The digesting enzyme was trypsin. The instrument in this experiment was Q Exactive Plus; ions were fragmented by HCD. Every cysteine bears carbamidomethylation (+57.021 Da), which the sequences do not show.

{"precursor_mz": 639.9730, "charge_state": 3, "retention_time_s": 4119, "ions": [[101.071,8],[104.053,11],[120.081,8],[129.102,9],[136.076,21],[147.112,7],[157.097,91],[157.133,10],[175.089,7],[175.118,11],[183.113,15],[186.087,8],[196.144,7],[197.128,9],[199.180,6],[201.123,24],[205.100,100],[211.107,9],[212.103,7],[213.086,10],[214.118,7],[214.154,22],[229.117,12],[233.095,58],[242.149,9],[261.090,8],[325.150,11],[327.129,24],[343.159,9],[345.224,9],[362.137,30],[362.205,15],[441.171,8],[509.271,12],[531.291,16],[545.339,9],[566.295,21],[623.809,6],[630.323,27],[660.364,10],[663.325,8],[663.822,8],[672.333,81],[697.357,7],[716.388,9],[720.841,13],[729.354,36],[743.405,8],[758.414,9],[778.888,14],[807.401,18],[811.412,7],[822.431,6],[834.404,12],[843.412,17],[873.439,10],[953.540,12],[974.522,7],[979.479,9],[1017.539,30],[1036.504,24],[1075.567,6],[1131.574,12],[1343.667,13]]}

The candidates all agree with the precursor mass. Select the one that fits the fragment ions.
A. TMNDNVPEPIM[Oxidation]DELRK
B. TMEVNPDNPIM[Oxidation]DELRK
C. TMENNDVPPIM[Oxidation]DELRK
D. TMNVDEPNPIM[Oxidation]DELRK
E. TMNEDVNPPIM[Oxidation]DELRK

B, i.e. TMEVNPDNPIM[Oxidation]DELRK. Totals of matched b and y ions: 8 for A, 16 for B, 10 for C, 10 for D and 8 for E.

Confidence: 0.99
Identified fragments: 104.053 immonium M; 129.102 y1-H2O; 147.112 y1; 201.123 int. EV-CO; 205.100 a2; 211.107 int. EV-H2O; 212.103 int. NP; 213.086 int. PD; 214.118 int. VN; 229.117 int. EV; 233.095 b2; 261.090 int. ME; 325.150 int. EVN-H2O; 327.129 int. NPD; 343.159 int. EVN; 362.137 b3; 441.171 int. NPDN; 509.271 y8++; 545.339 y4; 566.295 y9++; 623.809 y10++; 660.364 y5; 663.325 y11-H2O++; 663.822 y11-NH3++; 672.333 y11++; 697.357 y12-CH4SO++; 720.841 y12-NH3++; 729.354 y12++; 743.405 y6-CH4SO; 778.888 y13++; 807.401 y6; 811.412 y14-CH4SO++; 834.404 y14-H2O++; 843.412 y14++; 953.540 y8-CH4SO; 1017.539 y8; 1131.574 y9; 1343.667 y11
Probably co-isolated: QIYDNIADVAR [z=2] - 175.118 y1; 242.149 b2; 345.224 y3; 531.291 y5; 758.414 y7; 873.439 y8; 1036.504 y9